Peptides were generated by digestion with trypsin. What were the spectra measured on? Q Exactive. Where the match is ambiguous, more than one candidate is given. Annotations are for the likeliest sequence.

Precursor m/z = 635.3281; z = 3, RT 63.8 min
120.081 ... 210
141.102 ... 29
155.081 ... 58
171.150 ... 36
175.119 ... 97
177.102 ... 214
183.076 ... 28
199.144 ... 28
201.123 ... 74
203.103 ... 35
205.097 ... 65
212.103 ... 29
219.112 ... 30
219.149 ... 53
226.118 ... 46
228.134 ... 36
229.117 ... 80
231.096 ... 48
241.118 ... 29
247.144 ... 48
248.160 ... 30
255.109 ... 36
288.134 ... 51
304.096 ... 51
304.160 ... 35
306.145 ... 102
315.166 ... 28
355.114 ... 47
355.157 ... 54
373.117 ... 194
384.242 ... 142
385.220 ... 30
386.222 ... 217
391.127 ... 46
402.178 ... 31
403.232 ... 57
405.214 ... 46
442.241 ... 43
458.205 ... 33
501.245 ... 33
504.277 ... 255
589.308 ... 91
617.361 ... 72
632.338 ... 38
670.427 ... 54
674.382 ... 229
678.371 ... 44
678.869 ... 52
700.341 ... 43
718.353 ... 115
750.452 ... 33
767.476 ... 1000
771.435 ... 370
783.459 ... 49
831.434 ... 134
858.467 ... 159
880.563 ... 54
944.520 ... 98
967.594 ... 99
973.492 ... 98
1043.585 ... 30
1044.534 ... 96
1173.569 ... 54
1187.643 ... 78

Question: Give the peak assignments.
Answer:
y_1 +R 175.119
y_2 +E 304.160
y_3 +V 403.232
y_4 +T 504.277
y_5 +I 617.361
y_6 +G 674.382
y_7 +P 771.435
y_7^2 386.222
y_8 +S 858.467
y_9 +D 973.492
y_10 +A 1044.534
y_11 +E 1173.569
b_3 +GGI 228.134
b_4 +S 315.166
b_7 +AFV 632.338
y_3-18 385.220
internal SAF-18 288.134
internal SAF 306.145
internal SAFV 405.214
imm F 120.081

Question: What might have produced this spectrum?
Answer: GGISAFVVEADSPGITVER
Match confidence: 99%